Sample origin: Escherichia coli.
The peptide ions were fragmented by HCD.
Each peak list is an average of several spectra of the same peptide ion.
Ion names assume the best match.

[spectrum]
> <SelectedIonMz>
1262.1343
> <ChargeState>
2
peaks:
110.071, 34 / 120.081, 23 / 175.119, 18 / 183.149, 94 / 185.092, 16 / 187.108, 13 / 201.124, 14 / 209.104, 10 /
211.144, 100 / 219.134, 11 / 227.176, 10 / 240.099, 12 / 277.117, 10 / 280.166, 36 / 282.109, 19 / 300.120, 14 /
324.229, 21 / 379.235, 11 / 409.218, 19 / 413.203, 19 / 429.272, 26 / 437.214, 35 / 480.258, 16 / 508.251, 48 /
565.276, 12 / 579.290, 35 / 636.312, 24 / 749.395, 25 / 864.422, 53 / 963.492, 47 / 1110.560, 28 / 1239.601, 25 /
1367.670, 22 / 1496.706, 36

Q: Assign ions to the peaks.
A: 110.071: Imm-H | 120.081: Imm-F | 183.149: internal PL-CO | 185.092: internal SP | 187.108: internal SV | 201.124: y2-H2O | 209.104: internal HA | 211.144: internal PL | 219.134: y2 | 227.176: internal LL | 277.117: internal FE | 282.109: internal DSP-H2O | 300.120: internal DSP | 324.229: internal PLL | 409.218: a4 | 413.203: internal DSPL | 429.272: y4 | 437.214: b4 | 480.258: a5 | 508.251: b5 | 579.290: b6 | 636.312: b7 | 749.395: b8 | 864.422: b9 | 963.492: b10 | 1110.560: b11 | 1239.601: b12 | 1367.670: b13 | 1496.706: b14

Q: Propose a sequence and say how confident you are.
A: GEIHAAGLDVFEQEPLSVDSPLLS (prob. 0.99)

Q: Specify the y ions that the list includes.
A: y2 and y4.

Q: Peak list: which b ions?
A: b4, b5, b6, b7, b8, b9, b10, b11, b12, b13 and b14.

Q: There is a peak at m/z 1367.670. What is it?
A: That's b13 at m/z 1367.670, in other words the first 13 residues (GEIHAAGLDVFEQ), charge 1+.